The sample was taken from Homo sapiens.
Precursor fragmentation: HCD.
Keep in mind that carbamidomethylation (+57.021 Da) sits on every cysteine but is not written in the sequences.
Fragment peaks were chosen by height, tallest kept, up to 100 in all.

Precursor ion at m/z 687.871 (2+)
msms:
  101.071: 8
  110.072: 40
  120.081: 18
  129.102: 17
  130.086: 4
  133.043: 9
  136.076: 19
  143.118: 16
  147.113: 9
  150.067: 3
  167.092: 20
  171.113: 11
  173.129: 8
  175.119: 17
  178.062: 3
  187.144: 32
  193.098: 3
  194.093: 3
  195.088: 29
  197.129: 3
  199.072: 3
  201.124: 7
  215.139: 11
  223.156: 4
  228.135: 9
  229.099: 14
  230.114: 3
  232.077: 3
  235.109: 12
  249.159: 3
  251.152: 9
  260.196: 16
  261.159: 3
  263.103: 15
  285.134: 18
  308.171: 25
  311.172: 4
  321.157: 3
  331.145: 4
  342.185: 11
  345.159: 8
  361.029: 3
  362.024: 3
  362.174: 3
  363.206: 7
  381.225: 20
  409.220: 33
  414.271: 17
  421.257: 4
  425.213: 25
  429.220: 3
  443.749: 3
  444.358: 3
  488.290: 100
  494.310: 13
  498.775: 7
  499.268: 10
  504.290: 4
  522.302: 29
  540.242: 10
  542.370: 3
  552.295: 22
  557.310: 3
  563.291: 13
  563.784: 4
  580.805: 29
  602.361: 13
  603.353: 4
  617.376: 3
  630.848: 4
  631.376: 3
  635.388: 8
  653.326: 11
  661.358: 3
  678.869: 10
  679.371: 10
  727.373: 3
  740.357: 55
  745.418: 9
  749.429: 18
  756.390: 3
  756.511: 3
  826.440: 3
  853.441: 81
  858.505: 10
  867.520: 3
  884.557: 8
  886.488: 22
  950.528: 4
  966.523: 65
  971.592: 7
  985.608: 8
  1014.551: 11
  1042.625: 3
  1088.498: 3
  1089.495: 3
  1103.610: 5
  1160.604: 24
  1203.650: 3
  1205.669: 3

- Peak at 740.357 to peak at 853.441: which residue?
  With a residue mass of 113.084, leucine or isoleucine (L/I) matches the gap of 113.084.

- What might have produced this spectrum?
  TLGHLLSLDSYR
Conf.: 99%
Alternatives: none

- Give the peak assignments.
  110.072 [H immonium]; 136.076 [Y immonium]; 143.118 [int LG-CO]; 167.092 [int GH-CO]; 171.113 [int LG]; 173.129 [int LS-CO]; 175.119 [y1]; 187.144 [a2]; 195.088 [int GH]; 197.129 [b2-H2O]; 201.124 [int LS]; 215.139 [b2]; 223.156 [int HL-CO]; 251.152 [int HL]; 308.171 [int LGH]; 321.157 [y2-NH3]; 362.174 [y6-NH3++]; 381.225 [a4]; 409.220 [b4]; 421.257 [int LGHL]; 425.213 [y3]; 494.310 [a5]; 504.290 [b5-H2O]; 522.302 [b5]; 540.242 [y4]; 552.295 [y9++]; 580.805 [y10++]; 617.376 [b6-H2O]; 635.388 [b6]; 653.326 [y5]; 678.869 [p-H2O++]; 679.371 [p-H2O++ iso1]; 740.357 [y6]; 853.441 [y7]; 950.528 [b9]; 966.523 [y8]; 1160.604 [y10]
Probable second peptide in the scan: DFVQHFSQIVR, 2+, precursor 688.36. Ions: 263.103 [b2]; 602.361 [y5]; 749.429 [y6]; 886.488 [y7]; 1014.551 [y8]